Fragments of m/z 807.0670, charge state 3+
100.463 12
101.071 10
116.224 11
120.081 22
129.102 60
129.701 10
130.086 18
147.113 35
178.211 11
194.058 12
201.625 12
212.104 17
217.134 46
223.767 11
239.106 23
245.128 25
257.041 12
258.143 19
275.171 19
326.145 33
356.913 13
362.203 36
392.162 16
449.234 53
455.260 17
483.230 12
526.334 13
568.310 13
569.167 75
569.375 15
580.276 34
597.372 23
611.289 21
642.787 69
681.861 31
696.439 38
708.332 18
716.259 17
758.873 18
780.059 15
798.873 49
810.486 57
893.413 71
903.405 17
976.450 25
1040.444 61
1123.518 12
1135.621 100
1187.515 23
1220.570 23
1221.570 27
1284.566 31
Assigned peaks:
| m/z | ion |
|---|---|
| 147.113 | y_1 |
| 275.171 | y_2 |
| 362.203 | y_3 |
| 449.234 | y_4 |
| 580.276 | y_5 |
| 708.332 | y_6 |
| 893.413 | y_8 |
| 1040.444 | y_9 |
| 1187.515 | y_10 |
| 1284.566 | y_11 |
| 642.787 | y_11^2 |
| 526.334 | b_5 |
| 597.372 | b_6 |
| 696.439 | b_7 |
| 810.486 | b_9 |
| 1135.621 | b_13 |
| 568.310 | b_13^2 |
| 129.102 | y_1-18 |
| 130.086 | y_1-17 |
| 258.143 | y_2-17 |
| 976.450 | y_9-64 |
| 1123.518 | y_10-64 |
| 1220.570 | y_11-64 |
| 903.405 | y_18-17^2 |
| 681.861 | b_15-17^2 |
| 569.375 | a_6 |
| 212.104 | NP internal |
| 217.134 | PF-28 internal |
| 245.128 | PF internal |
| 326.145 | PGGN internal |
| 392.162 | PFM(+15.99) internal |
| 101.071 | immonium Q |
| 120.081 | immonium F |
| 1221.570 | y_11-64 iso1 |
ID: KIGQVAVGGPGGNPFM(+15.99)GQQMSSQK
Confidence in the match: 0.99
Calculated monoisotopic mass: 2418.1784 Da
Explained intensity: 76%
Bonds covered: 14 of 23
Measured neutral mass: 2418.179 Da
Order not fixed by the main ion series: K1-V5, P10-N13, G17-Q18

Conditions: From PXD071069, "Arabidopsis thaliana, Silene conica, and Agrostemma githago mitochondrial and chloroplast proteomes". The sample: organism: Arabidopsis thaliana; strain: Col-0; material: purified chloroplasts from rosette leaves; time: about 9 weeks after sowing; medium: potting mix, short day (10 h light); extract: PreOmics iST lysis, S-trap tryptic digest. The enzyme used for digestion was trypsin. Recorded with HCD fragmentation (instrument: Q Exactive HF).